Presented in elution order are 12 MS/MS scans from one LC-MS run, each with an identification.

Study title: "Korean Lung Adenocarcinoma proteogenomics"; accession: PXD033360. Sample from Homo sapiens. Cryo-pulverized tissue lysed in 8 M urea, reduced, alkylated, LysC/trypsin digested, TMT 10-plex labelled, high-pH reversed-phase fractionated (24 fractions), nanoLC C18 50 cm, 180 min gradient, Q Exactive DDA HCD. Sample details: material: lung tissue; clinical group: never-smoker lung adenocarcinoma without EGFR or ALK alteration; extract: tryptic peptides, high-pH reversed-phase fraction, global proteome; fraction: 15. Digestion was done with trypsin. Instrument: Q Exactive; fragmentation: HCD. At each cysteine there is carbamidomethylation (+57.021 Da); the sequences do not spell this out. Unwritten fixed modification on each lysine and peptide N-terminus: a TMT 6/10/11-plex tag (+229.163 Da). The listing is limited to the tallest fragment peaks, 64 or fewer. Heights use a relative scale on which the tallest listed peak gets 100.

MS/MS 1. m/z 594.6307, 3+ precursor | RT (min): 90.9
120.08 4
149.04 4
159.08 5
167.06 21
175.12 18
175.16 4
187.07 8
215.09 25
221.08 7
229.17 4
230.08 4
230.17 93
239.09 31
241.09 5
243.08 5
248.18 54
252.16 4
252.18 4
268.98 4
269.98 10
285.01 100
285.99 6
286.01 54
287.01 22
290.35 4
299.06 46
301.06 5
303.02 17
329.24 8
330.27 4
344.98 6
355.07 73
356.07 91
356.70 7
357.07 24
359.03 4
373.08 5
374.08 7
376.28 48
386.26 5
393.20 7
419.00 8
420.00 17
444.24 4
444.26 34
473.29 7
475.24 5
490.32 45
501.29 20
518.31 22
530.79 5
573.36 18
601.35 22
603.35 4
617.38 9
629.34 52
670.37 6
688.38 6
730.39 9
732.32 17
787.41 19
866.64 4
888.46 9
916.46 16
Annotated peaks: 376.28: y1, 490.32: y2, 329.24: b1, 444.26: b2, 501.29: b3, 629.34: b4, 730.39: b5, 787.41: b6, 916.46: b7, 573.36: y3-CH4SO, 688.38: y4-CH4SO, 473.29: a3, 601.35: a4, 888.46: a7, 230.17: intact tag
ID: VDGQTGENDM[+15.9949]NK
Probability: 99%
Protein match: [F-actin]-monooxygenase MICAL2 (MICAL2, O94851)
Protein's organism: Homo sapiens

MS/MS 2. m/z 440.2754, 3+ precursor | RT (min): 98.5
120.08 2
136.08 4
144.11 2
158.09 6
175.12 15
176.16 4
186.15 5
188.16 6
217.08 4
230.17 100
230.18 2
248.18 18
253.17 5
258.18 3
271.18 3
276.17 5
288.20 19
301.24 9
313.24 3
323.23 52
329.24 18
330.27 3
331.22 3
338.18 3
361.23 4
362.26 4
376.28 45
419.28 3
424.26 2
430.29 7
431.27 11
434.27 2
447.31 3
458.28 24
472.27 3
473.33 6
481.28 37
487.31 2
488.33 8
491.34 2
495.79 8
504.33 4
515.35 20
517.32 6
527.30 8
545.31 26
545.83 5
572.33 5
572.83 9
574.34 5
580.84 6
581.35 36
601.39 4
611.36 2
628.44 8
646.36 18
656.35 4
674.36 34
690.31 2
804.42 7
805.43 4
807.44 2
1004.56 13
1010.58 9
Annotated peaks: 376.28: y1, 323.23: y3^2+, 431.27: y5^2+, 495.79: y6^2+, 329.24: b1, 458.28: b2, 545.31: b3, 674.36: b4, 472.27: b6^2+, 515.35: y2-NH3, 258.18: y2-NH3^2+, 628.44: y3-NH3, 527.30: b3-H2O, 656.35: b4-H2O, 301.24: a1, 430.29: a2, 517.32: a3, 646.36: a4, 434.27: parent-H2O^3+, 217.08: internal ES, 230.17: intact tag
ID: VESEIRK
Probability: 98%
Protein match: Golgin subfamily B member 1 (GOLGB1, Q14789)
Protein's organism: Homo sapiens

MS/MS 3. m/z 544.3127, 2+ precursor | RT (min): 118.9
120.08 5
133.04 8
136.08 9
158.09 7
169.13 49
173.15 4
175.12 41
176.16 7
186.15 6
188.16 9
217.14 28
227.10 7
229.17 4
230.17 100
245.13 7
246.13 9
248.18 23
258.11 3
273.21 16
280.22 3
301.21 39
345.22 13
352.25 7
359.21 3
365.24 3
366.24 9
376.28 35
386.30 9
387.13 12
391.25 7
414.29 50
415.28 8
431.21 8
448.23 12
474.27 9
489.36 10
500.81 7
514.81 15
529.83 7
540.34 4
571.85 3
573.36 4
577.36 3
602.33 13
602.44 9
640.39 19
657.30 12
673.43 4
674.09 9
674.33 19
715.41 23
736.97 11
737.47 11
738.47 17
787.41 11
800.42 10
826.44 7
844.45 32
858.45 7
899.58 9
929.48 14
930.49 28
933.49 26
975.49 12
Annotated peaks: 175.12: y1, 448.23: y3, 674.33: y5, 787.41: y6, 301.21: b1, 414.29: b2, 640.39: b4, 800.42: b5, 158.09: y1-NH3, 431.21: y3-NH3, 657.30: y5-NH3, 273.21: a1, 386.30: a2, 387.13: internal PEC, 133.04: Imm-C(cam), 230.17: intact tag
ID: AIPECLR
Probability: 95%
Protein match: Endoribonuclease Dicer (DICER1, Q9UPY3)
Protein's organism: Homo sapiens

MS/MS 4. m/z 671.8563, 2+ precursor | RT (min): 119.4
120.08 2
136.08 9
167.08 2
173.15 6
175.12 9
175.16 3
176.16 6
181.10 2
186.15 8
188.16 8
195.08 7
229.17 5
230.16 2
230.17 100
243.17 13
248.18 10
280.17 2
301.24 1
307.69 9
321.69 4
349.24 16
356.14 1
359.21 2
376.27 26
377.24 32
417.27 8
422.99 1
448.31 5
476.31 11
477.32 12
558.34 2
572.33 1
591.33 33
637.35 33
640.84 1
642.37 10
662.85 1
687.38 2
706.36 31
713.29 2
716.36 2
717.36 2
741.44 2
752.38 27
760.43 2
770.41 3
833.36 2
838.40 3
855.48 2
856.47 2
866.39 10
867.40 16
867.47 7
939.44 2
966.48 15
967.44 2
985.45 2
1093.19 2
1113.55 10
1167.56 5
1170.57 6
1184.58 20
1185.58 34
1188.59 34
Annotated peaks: 376.27: y1, 477.32: y2, 637.35: y3, 752.38: y4, 867.40: y5, 966.48: y6, 377.24: b1, 476.31: b2, 591.33: b3, 706.36: b4, 866.39: b5, 967.44: b6, 349.24: a1, 448.31: a2, 838.40: a5, 939.44: a6, 662.85: parent-H2O^2+, 120.08: Imm-F, 230.17: intact tag
ID: FVDDCTK
Probability: 99%
Protein match: Protein mono-ADP-ribosyltransferase PARP14 (PARP14, Q460N5)
Protein's organism: Homo sapiens

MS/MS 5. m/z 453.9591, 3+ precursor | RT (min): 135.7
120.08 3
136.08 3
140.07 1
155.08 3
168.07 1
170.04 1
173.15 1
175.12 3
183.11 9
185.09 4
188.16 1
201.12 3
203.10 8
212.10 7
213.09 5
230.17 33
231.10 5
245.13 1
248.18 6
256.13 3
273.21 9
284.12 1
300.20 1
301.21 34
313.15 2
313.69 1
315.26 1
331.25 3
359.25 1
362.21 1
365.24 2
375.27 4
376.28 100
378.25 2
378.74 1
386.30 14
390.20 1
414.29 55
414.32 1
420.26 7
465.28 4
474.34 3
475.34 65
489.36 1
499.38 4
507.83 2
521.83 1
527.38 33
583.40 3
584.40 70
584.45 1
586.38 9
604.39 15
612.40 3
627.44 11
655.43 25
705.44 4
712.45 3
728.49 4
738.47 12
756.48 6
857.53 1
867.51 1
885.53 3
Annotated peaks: 376.28: y1, 475.34: y2, 604.39: y3, 705.44: y4, 301.21: b1, 414.29: b2, 527.38: b3, 584.40: b4, 655.43: b5, 756.48: b6, 885.53: b7, 359.25: y1-NH3, 586.38: y3-H2O, 465.28: y7-NH3^2+, 738.47: b6-H2O, 867.51: b7-H2O, 273.21: a1, 386.30: a2, 499.38: a3, 627.44: a5, 728.49: a6, 857.53: a7, 203.10: internal TE-CO, 213.09: internal TE-H2O, 231.10: internal TE, 230.17: intact tag
ID: AILGATEVK
Probability: 99%
Protein match: Plasma alpha-L-fucosidase (FUCA2, Q9BTY2)
Protein's organism: Homo sapiens

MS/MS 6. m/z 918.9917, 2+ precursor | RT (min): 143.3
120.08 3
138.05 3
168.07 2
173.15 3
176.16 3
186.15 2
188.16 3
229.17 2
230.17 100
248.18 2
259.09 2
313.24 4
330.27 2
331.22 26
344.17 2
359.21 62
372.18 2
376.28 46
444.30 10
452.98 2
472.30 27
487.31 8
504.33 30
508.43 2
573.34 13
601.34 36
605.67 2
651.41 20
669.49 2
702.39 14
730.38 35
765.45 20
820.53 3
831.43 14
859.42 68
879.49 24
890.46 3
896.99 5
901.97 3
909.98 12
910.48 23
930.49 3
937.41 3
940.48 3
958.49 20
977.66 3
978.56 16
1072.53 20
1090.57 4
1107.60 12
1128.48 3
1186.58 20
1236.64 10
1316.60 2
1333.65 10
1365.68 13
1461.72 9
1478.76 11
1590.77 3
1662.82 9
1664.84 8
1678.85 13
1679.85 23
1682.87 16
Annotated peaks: 376.28: y1, 504.33: y2, 651.41: y3, 765.45: y4, 879.49: y5, 978.56: y6, 1107.60: y7, 1236.64: y8, 1365.68: y9, 1478.76: y10, 359.21: b1, 472.30: b2, 601.34: b3, 730.38: b4, 859.42: b5, 958.49: b6, 1072.53: b7, 1186.58: b8, 1333.65: b9, 487.31: y2-NH3, 1090.57: y7-NH3, 940.48: b6-H2O, 331.22: a1, 444.30: a2, 573.34: a3, 702.39: a4, 831.43: a5, 930.49: a6, 909.98: parent-H2O^2+, 910.48: parent-NH3^2+, 259.09: internal EE, 372.18: internal LEE, 120.08: Imm-F, 230.17: intact tag
ID: ELEEEVNNFQK
Probability: 99%
Protein match: Septin-11 (SEPTIN11, Q9NVA2)
Protein's organism: Homo sapiens

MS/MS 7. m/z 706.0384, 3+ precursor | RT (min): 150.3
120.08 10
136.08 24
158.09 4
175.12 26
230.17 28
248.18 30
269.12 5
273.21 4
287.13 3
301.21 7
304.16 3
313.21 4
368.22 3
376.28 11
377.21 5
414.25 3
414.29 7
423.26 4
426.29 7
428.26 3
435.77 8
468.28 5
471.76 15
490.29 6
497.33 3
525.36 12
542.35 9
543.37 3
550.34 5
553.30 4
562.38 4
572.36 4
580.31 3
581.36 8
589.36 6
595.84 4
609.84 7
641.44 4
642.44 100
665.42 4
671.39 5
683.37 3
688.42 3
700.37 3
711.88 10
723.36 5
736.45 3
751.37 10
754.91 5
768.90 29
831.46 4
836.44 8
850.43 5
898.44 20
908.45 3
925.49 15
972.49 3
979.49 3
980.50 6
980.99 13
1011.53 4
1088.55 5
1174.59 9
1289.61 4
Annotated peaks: 175.12: y1, 304.16: y2, 580.31: y4, 751.37: y6, 898.44: y7, 1011.53: y8, 1174.59: y9, 1289.61: y10, 723.36: y11^2+, 908.45: y14^2+, 301.21: b1, 414.29: b2, 542.35: b3, 671.39: b4, 414.25: b5^2+, 471.76: b6^2+, 553.30: b7^2+, 609.84: b8^2+, 683.37: b9^2+, 711.88: b10^2+, 768.90: b11^2+, 850.43: b12^2+, 158.09: y1-NH3, 287.13: y2-NH3, 925.49: b6-NH3, 1088.55: b7-NH3, 273.21: a1, 700.37: parent-NH3^3+, 120.08: Imm-F, 136.08: Imm-Y, 230.17: intact tag
ID: ALQERDYIFGNYIER
Probability: 99%
Protein match: Inter-alpha-trypsin inhibitor heavy chain H3 (ITIH3, Q06033)
Protein's organism: Homo sapiens

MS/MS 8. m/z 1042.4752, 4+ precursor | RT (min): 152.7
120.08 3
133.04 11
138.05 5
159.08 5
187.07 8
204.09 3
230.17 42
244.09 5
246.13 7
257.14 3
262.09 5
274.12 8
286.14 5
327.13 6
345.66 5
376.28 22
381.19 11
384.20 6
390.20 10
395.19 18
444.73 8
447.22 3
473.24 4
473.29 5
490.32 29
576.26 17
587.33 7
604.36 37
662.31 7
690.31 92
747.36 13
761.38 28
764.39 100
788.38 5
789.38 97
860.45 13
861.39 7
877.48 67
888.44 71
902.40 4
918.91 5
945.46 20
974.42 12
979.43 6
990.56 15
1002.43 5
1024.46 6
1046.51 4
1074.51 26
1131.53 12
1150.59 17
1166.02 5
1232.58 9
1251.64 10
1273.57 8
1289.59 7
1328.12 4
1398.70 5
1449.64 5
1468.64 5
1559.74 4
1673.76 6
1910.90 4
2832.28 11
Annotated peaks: 376.28: y1, 490.32: y2, 604.36: y3, 764.39: y4, 877.48: y5, 990.56: y6, 1150.59: y7, 1251.64: y8, 1398.70: y9, 1673.76: y11, 1273.57: y18^2+, 390.20: b1, 447.22: b2, 576.26: b3, 690.31: b4, 789.38: b5, 888.44: b6, 945.46: b7, 1074.51: b8, 1131.53: b9, 1232.58: b10, 1289.59: b11, 1449.64: b12, 473.29: y2-NH3, 587.33: y3-NH3, 747.36: y4-NH3, 860.45: y5-NH3, 662.31: a4, 761.38: a5, 1046.51: a8, 159.08: internal GT, 187.07: internal GE, 244.09: internal EN, 246.13: internal CI-CO, 262.09: internal CT, 274.12: internal CI, 286.14: internal VGE, 384.20: internal VFH, 120.08: Imm-F, 133.04: Imm-C(cam), 230.17: intact tag
ID: CGENVVGEGTGCTAM[+15.9949]DQVFHVDCFTCIICNNK
Probability: 90%
Protein match: Lipoma-preferred partner (LPP, Q93052)
Protein's organism: Homo sapiens

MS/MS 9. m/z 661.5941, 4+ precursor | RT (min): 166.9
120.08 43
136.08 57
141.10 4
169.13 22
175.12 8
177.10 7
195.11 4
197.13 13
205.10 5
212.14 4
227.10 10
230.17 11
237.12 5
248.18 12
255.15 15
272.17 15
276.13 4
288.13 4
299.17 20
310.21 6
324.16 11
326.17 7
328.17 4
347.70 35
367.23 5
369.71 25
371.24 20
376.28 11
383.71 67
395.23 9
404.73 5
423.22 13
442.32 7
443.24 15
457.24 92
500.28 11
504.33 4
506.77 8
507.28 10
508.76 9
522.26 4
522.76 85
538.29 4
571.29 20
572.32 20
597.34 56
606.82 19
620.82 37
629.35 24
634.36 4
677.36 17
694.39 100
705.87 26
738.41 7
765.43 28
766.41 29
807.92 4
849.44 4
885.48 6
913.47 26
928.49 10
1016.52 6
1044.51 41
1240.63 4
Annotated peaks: 175.12: y1, 272.17: y2, 371.24: y3, 500.28: y4, 597.34: y5, 299.17: y5^2+, 694.39: y6, 347.70: y6^2+, 765.43: y7, 928.49: y8, 572.32: b3, 629.35: b4, 766.41: b5, 383.71: b5^2+, 913.47: b6, 457.24: b6^2+, 1044.51: b7, 522.76: b7^2+, 571.29: b8^2+, 1240.63: b9, 620.82: b9^2+, 677.36: b10^2+, 705.87: b11^2+, 807.92: b13^2+, 255.15: y2-NH3, 849.44: b14-H2O^2+, 738.41: a5, 885.48: a6, 1016.52: a7, 169.13: internal PV-CO, 177.10: internal GF-CO, 195.11: internal PP, 197.13: internal PV, 205.10: internal GF, 227.10: internal PE, 310.21: internal PVL, 324.16: internal PPE, 326.17: internal PEV, 328.17: internal MPV, 367.23: internal PVLG, 423.22: internal PPEV, 120.08: Imm-F, 136.08: Imm-Y, 230.17: intact tag
ID: LNDGHFMPVLGFGTYAPPEVPR
Probability: 99%

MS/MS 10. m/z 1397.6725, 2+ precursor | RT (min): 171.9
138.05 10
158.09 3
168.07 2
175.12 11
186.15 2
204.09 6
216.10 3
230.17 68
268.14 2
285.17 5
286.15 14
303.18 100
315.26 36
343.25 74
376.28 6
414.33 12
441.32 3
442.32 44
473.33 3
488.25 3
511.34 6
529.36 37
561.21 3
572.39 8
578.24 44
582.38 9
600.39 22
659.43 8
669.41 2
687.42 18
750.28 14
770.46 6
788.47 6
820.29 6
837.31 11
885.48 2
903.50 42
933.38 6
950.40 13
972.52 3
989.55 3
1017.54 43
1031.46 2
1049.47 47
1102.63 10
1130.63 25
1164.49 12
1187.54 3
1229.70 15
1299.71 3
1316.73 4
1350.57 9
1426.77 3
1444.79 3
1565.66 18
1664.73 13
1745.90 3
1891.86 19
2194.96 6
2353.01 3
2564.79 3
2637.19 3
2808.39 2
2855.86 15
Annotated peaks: 175.12: y1, 303.18: y2, 578.24: y4, 750.28: y6, 837.31: y7, 950.40: y8, 1049.47: y9, 1164.49: y10, 1350.57: y11, 1565.66: y13, 1664.73: y14, 1891.86: y16, 2194.96: y19, 343.25: b1, 442.32: b2, 529.36: b3, 600.39: b4, 687.42: b5, 788.47: b6, 903.50: b7, 1017.54: b8, 1130.63: b9, 1229.70: b10, 1316.73: b11, 1444.79: b12, 1745.90: b14, 158.09: y1-NH3, 285.17: y2-H2O, 286.15: y2-NH3, 561.21: y4-NH3, 820.29: y7-NH3, 933.38: y8-NH3, 1031.46: y9-H2O, 511.34: b3-H2O, 582.38: b4-H2O, 669.41: b5-H2O, 770.46: b6-H2O, 885.48: b7-H2O, 1299.71: b11-NH3, 1426.77: b12-H2O, 315.26: a1, 414.33: a2, 572.39: a4, 659.43: a5, 989.55: a8, 1102.63: a9, 216.10: internal SQ, 230.17: intact tag
ID: LVSASTDNIVSQWDVLSGDCDQR
Probability: 99%
Protein match: Retinoblastoma-binding protein 5 (RBBP5, Q15291)
Protein's organism: Homo sapiens

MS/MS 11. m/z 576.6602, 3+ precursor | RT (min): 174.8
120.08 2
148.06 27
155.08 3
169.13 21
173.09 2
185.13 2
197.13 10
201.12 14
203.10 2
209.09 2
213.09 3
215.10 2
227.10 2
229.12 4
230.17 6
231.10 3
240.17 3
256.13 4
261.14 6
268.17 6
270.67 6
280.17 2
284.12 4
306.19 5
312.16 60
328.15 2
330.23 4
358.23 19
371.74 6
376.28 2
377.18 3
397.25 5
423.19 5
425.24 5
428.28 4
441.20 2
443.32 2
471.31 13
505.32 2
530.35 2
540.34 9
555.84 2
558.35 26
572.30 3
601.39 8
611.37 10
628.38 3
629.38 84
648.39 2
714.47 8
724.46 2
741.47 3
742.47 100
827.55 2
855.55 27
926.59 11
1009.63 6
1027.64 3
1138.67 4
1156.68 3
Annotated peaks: 148.06: y1, 261.14: y2, 572.30: y5, 358.23: b1, 471.31: b2, 558.35: b3, 629.38: b4, 742.47: b5, 855.55: b6, 926.59: b7, 1027.64: b8, 1156.68: b9, 540.34: b3-H2O, 611.37: b4-H2O, 724.46: b5-H2O, 1009.63: b8-H2O, 1138.67: b9-H2O, 330.23: a1, 443.32: a2, 530.35: a3, 601.39: a4, 714.47: a5, 827.55: a6, 155.08: internal AT-H2O, 169.13: internal PV-CO, 173.09: internal AT, 185.13: internal AL, 197.13: internal PV, 201.12: internal LS, 203.10: internal TE-CO, 209.09: internal EP-H2O, 213.09: internal TE-H2O, 215.10: internal VD, 227.10: internal EP, 229.12: internal DI, 231.10: internal TE, 312.16: internal PVD, 328.15: internal TEP, 425.24: internal PVDI, 441.20: internal EPVD, 230.17: intact tag
ID: QLSALIATEPVDIE
Probability: 99%
Protein match: Coiled-coil domain-containing protein 91 (CCDC91, Q7Z6B0)
Protein's organism: Homo sapiens

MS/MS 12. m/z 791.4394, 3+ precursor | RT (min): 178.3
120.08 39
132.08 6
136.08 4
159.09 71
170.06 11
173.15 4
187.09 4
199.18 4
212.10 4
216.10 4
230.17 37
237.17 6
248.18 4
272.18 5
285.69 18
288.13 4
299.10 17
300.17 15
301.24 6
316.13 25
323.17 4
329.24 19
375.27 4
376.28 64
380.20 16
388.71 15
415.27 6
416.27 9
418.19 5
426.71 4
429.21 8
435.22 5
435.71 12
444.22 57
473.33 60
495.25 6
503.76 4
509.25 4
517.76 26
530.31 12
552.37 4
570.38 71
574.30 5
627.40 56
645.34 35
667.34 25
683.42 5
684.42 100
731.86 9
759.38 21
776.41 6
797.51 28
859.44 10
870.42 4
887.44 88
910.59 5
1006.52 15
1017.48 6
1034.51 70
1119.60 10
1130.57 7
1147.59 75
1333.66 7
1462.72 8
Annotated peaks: 376.28: y1, 473.33: y2, 237.17: y2^2+, 570.38: y3, 285.69: y3^2+, 627.40: y4, 684.42: y5, 797.51: y6, 910.59: y7, 329.24: b1, 416.27: b2, 530.31: b3, 645.34: b4, 759.38: b5, 887.44: b6, 1034.51: b7, 1147.59: b8, 1462.72: b10, 552.37: y3-H2O, 870.42: b6-NH3, 1017.48: b7-NH3, 1130.57: b8-NH3, 301.24: a1, 859.44: a6, 1006.52: a7, 1119.60: a8, 212.10: internal GGP, 272.18: internal LW-CO, 288.13: internal WE-CO, 300.17: internal LW, 316.13: internal WE, 429.21: internal LWE, 120.08: Imm-F, 159.09: Imm-W, 230.17: intact tag
ID: VSNDNQFLWELIGGPPK
Probability: 99%
Protein match: Thrombospondin-2 (THBS2, P35442)
Protein's organism: Homo sapiens